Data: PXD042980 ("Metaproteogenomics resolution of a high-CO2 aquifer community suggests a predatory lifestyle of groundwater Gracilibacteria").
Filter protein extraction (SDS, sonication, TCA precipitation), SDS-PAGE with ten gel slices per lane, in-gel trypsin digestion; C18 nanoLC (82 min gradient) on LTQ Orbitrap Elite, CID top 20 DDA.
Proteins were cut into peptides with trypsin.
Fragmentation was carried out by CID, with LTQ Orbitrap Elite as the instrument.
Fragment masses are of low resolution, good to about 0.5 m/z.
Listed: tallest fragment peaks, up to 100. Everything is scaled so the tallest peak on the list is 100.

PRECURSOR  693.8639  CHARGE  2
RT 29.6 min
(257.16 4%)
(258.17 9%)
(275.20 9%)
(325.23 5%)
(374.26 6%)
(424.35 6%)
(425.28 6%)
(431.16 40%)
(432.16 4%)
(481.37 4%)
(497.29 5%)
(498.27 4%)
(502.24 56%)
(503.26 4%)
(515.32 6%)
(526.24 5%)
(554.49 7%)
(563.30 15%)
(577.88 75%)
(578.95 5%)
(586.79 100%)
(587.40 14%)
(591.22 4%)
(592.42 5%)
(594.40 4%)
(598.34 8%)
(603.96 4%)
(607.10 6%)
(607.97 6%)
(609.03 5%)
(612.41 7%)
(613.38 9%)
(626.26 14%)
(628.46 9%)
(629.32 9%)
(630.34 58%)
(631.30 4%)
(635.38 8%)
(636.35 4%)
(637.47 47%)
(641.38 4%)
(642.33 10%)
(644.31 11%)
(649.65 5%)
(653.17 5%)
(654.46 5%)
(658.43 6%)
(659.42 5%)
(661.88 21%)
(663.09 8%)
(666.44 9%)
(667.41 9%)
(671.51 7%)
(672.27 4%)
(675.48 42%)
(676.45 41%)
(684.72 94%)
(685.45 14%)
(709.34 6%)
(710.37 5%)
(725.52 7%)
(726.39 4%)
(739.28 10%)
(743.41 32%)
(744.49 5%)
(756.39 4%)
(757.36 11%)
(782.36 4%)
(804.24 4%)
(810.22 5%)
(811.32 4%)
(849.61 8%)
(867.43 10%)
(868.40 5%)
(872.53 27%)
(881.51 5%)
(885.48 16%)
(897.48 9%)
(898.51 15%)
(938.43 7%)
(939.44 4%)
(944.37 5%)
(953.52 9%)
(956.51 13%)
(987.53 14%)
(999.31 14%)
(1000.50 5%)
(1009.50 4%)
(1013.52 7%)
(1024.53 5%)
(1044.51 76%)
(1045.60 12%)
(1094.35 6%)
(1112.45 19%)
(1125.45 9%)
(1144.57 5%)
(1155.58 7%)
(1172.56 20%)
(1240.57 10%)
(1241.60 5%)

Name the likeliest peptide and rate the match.
LTQGDELQAGVQK
Probability: 99%

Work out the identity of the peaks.
257.16: y2-H2O
258.17: y2-NH3
275.20: y2
325.23: b3-H2O
374.26: y3
431.16: y4
432.16: y4 iso1
497.29: b5-H2O
502.24: y5
503.26: y5 iso1
515.32: b5
577.88: y11-H2O(2+)
586.79: y11(2+)
613.38: y6-NH3
626.26: b6-H2O
628.46: y12-H2O(2+)
630.34: y6
631.30: y6 iso1
637.47: y12(2+)
644.31: b6
684.72: precursor-H2O(2+)
739.28: b7-H2O
743.41: y7
744.49: y7 iso1
757.36: b7
867.43: b8-H2O
872.53: y8
885.48: b8
938.43: b9-H2O
956.51: b9
987.53: y9
1013.52: b10
1044.51: y10
1045.60: y10 iso1
1112.45: b11
1155.58: y11-NH3
1172.56: y11
1240.57: b12
1241.60: b12 iso1